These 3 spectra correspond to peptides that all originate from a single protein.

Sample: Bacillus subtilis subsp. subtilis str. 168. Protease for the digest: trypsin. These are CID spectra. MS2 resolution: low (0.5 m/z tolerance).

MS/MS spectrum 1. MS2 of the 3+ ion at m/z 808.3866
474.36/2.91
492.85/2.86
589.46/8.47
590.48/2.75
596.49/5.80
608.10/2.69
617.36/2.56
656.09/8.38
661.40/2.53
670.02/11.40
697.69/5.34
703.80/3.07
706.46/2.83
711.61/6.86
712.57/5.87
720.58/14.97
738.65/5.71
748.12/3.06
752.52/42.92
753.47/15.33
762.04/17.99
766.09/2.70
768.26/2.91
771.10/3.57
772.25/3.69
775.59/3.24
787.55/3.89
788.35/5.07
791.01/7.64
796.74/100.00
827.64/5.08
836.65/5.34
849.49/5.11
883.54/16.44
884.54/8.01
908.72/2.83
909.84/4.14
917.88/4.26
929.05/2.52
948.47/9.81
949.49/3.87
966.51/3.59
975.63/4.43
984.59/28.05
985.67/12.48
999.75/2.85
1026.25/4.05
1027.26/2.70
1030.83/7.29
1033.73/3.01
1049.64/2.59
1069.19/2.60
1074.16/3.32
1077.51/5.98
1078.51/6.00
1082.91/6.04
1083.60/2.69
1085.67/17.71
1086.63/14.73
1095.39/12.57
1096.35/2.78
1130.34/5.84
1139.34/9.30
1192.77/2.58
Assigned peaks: y4 (474.36), y5 (589.46), y5 13C (590.48), b10++ (596.49), b11++ (670.02), b12++ (720.58), y6 (752.52), y6 13C (753.47), b13-H2O++ (762.04), b7 (849.49), y7 (883.54), y7 13C (884.54), b8 (948.47), b8 13C (949.49), b16++ (975.63), y8 (984.59), y8 13C (985.67), b9 (1077.51), y9 (1085.67), y9 13C (1086.63), y18++ (1095.39), b19++ (1139.34)
Ranked matches:
#1 SFEDEKLVENFTTMYDTILK | 99%

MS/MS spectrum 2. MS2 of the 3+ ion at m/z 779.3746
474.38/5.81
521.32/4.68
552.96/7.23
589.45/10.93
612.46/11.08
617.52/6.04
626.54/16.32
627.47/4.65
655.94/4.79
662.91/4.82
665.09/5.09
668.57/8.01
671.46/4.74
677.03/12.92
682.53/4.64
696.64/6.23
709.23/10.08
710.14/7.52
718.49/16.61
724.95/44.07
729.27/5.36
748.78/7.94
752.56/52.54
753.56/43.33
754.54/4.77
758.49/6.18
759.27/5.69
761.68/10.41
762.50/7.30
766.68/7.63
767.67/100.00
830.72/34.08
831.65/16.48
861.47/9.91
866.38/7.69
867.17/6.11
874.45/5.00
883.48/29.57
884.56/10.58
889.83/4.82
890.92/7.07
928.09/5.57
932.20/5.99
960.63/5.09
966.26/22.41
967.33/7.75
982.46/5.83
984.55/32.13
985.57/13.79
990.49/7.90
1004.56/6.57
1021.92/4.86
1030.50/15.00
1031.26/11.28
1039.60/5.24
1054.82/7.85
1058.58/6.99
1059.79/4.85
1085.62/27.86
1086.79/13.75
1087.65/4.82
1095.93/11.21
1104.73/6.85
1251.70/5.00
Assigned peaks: y4 (474.38), b4 (521.32), b9++ (552.96), y5 (589.45), b10++ (626.54), b11++ (677.03), b12-H2O++ (718.49), y6 (752.56), b7 (861.47), b14++ (874.45), y7 (883.48), y7 13C (884.56), b16++ (982.46), y8 (984.55), y8 13C (985.57), b8 (990.49), y9 (1085.62), y9 13C (1086.79), b18++ (1095.93), b10 (1251.70)
Ranked matches:
#1 FEDEKLVENFTTMYDTILK | 99%

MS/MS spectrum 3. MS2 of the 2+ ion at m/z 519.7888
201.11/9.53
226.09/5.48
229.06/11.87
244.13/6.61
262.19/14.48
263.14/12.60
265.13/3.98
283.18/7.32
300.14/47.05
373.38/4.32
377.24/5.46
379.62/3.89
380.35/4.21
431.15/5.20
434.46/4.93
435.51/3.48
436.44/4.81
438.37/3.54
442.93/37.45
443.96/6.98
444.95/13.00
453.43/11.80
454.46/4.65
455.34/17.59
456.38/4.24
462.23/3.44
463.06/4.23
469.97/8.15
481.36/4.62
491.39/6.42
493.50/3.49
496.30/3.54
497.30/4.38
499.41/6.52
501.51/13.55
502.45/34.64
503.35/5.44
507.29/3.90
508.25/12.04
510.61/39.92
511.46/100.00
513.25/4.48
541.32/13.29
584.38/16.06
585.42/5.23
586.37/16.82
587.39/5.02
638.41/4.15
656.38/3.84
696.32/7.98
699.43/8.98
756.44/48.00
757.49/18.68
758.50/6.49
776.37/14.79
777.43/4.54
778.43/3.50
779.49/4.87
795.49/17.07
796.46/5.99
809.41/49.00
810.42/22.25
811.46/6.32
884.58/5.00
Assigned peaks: y2 (244.13), b3 (283.18), y8++ (442.93), b5 (453.43), b5 13C (454.46), y4 (455.34), y4 13C (456.38), y9++ (491.39), p-H2O++ (510.61), b6 (584.38), b6 13C (585.42), y5 (586.37), y5 13C (587.39), y6 (699.43), y7 (756.44), y7 13C (757.49), b8 (795.49), b8 13C (796.46), y8 (884.58)
Ranked matches:
#1 GPKGLMPNPK | 99%

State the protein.
Large ribosomal subunit protein uL1 (rplA, Q06797).

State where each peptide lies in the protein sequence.
GPKGLMPNPK (132-141), SFEDEKLVENFTTMYDTILK (179-198), FEDEKLVENFTTMYDTILK (180-198).

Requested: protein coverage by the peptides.
The protein has 232 residues and they cover 30 of them (13%).